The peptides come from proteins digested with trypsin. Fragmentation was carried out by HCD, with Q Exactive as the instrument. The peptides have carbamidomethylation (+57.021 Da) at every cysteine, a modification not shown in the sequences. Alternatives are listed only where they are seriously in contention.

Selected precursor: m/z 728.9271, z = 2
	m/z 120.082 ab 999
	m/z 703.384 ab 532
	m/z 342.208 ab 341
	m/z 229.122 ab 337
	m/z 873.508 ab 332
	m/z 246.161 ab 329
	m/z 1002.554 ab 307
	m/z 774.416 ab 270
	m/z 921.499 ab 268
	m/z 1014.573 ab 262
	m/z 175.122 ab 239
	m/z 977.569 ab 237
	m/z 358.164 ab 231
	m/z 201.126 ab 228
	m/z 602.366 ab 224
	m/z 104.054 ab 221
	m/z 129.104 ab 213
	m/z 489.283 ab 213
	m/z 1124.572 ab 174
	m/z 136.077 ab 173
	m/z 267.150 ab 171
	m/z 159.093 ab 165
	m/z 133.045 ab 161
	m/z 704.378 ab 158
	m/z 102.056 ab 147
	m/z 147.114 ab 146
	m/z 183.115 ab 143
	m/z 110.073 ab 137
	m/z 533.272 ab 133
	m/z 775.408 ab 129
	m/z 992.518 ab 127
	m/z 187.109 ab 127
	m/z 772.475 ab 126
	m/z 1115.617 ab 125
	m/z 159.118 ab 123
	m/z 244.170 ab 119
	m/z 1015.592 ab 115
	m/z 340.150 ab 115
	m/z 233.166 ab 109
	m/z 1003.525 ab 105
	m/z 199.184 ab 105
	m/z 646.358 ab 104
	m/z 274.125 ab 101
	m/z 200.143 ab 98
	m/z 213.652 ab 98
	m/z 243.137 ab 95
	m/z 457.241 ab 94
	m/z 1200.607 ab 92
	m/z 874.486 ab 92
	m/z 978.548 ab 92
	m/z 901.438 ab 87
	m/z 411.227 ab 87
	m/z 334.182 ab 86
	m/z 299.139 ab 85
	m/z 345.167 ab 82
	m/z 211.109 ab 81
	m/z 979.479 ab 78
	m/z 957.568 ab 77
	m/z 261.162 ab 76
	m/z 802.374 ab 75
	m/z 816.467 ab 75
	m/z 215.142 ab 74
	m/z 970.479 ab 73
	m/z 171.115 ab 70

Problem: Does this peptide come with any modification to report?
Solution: Negative.

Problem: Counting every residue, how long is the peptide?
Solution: 14 residues long.

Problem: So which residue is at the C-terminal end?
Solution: K, lysine.

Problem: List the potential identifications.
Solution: LDLLEGLTGTSLPK, probability 99%

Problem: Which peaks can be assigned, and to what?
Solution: b3 342.208, b2 229.122, y9 873.508, y10 1002.554, a2 201.126, y6 602.366, y1-H2O 129.104, imm E 102.056, y1 147.114, y11 1115.617, y2 244.170, b2-H2O 211.109, y8 816.467

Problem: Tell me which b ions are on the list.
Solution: b2 and b3.

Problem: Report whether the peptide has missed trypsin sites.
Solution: Count: 0.